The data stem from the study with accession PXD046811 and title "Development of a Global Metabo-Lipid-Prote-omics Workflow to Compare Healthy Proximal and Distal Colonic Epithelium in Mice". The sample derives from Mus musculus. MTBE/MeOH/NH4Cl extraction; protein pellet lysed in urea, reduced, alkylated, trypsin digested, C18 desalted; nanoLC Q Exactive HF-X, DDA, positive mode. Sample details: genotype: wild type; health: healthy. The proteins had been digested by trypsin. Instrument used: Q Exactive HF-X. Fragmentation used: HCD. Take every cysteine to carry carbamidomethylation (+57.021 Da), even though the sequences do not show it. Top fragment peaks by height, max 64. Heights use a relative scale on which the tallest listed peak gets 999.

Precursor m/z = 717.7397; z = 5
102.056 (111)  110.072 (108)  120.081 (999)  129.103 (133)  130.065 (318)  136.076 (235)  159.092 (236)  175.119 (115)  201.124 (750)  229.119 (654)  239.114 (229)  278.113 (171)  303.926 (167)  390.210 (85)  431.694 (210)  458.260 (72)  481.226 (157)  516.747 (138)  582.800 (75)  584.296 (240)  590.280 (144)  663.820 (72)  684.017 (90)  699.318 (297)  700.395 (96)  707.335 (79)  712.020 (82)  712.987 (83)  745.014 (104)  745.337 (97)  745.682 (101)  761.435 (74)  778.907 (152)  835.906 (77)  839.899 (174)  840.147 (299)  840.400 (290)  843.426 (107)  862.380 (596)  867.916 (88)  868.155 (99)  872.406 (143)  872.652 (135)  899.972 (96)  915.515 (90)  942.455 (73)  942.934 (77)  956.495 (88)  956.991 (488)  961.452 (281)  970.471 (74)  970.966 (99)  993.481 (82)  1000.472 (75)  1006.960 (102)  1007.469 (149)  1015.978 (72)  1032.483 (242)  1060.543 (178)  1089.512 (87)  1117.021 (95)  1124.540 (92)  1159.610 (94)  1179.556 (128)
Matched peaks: 102.056 [immonium E] | 110.072 [immonium H] | 120.081 [immonium F] | 136.076 [immonium Y] | 159.092 [immonium W] | 175.119 [y(1)] | 201.124 [a(2)] | 229.119 [b(2)] | 239.114 [HT internal] | 390.210 [y(4)] | 431.694 [y(8)++] | 481.226 [y(9)++] | 516.747 [y(10)++] | 584.296 [y(6)] | 590.280 [y(11)++] | 663.820 [y(12)++] | 699.318 [y(7)] | 707.335 [y(13)++] | 745.014 [y(20)+++] | 862.380 [y(8)] | 961.452 [y(9)] | 993.481 [b(19)++] | 1032.483 [y(10)] | 1089.512 [b(30)+++] | 1117.021 [y(20)++] | 1179.556 [y(11)]
Interpretation: VEMEDAHTAVVGIPHGLDNWSFFAVYDGHAGSR
Match confidence: strong
PTMs: none
Calculated mass: 3583.6579 Da
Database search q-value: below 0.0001
Source protein: Protein phosphatase 1B (Ppm1b, P36993)
Location: 34-66
Order not fixed by the main ion series: V1-E2, M3-I13, P14-N19, G28-H29, G31-S32